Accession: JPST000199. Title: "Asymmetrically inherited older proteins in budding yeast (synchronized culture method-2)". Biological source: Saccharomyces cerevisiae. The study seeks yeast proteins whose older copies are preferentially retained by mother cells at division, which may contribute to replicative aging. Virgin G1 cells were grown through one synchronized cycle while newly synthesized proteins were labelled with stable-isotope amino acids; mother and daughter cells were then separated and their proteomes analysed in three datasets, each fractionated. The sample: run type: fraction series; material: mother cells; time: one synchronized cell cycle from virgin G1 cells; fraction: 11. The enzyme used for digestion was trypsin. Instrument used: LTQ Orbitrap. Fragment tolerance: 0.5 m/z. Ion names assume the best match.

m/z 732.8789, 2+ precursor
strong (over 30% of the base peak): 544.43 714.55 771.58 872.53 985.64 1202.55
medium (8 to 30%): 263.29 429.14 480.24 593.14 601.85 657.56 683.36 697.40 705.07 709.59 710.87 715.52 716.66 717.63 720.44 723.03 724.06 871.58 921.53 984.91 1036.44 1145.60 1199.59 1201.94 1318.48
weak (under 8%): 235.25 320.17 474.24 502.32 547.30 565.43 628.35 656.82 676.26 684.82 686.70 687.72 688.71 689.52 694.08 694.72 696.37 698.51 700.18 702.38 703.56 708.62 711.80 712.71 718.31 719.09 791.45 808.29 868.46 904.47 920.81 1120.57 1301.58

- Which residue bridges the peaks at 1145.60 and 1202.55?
  They sit 56.95 apart, and that matches glycine (G) (residue mass 57.02).

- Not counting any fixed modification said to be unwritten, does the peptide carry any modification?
  Yes (carbamidomethylation on C4 and a heavy SILAC label on K12).

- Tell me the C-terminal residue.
  That is lysine (K).

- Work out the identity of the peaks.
  429.14 [y3]; 544.43 [y4]; 657.56 [y5]; 771.58 [y6]; 872.53 [y7]; 985.64 [y8]; 1145.60 [y9]; 1202.55 [y10]; 601.85 [y10 2+]; 683.36 [y11 2+]; 263.29 [b2]; 320.17 [b3]; 480.24 [b4]; 808.29 [b7]; 921.53 [b8]; 1036.44 [b9]; 1199.59 [b10]; 676.26 [b6-H2O]; 791.45 [b7-NH3]; 904.47 [b8-NH3]; 235.25 [a2]; 565.43 [a5]; 593.14 [b5 or y10-H2O 2+]

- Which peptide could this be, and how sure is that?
  VYGC(cam)ITNIDYLK(+6) (prob. 99%)

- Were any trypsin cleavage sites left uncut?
  There are none.

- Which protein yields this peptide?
  Urea amidolyase (DUR1,2, P32528), residues 1041 to 1052.

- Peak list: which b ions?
  b2, b3, b4, b7, b8, b9 and b10.